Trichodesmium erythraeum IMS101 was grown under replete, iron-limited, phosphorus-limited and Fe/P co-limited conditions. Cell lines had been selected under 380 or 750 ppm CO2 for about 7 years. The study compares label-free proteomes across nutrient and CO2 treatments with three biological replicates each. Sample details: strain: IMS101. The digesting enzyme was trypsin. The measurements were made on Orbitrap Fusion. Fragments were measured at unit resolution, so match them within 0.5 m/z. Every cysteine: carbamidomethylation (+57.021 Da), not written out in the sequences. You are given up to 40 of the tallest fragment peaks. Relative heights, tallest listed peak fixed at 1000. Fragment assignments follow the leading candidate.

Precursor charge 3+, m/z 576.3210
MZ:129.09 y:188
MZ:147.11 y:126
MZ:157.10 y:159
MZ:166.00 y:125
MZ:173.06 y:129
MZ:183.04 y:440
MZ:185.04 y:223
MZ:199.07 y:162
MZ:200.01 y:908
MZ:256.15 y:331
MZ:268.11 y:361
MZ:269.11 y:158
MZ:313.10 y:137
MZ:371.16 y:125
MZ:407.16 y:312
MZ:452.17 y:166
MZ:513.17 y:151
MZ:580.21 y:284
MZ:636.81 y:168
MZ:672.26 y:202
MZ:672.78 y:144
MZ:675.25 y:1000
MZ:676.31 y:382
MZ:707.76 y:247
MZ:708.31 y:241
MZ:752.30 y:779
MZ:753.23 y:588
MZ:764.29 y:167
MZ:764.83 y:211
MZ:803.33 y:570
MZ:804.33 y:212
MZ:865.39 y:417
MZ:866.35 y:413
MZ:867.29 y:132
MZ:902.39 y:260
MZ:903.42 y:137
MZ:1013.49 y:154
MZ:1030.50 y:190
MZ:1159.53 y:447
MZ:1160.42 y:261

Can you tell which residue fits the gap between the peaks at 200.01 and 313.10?
The spacing comes out at 113.09. That corresponds to leucine or isoleucine (L/I), residue mass 113.08.

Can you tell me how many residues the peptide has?
Number of residues: 16.

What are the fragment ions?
[(147.11, "y1 +K"), (407.16, "y3 +PY"), (675.25, "y6 +PGN"), (803.33, "y7 +K"), (902.39, "y8 +V"), (452.17, "y8++"), (1030.50, "y9 +Q"), (1159.53, "y10 +E"), (580.21, "y10++"), (636.81, "y11++ +I"), (672.26, "y12++ +A"), (707.76, "y13++ +A"), (764.83, "y14++ +L"), (200.01, "b2 +AQ"), (313.10, "b3 +L"), (157.10, "b3++"), (129.09, "y1-H2O"), (1013.49, "y9-NH3"), (183.04, "b2-NH3"), (676.31, "y6 13C"), (804.33, "y7 13C"), (903.42, "y8 13C"), (1160.42, "y10 13C")]

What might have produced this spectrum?
AQLAAIEQVKPGNPYK
Estimated probability: 99%

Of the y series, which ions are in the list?
y1, y3, y6, y7, y8, y9, y10, y11, y12, y13 and y14.

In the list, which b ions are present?
b2 and b3.

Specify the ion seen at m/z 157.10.
The peak at m/z 157.10 is b3++: the first 3 residues (AQL), charge 2+.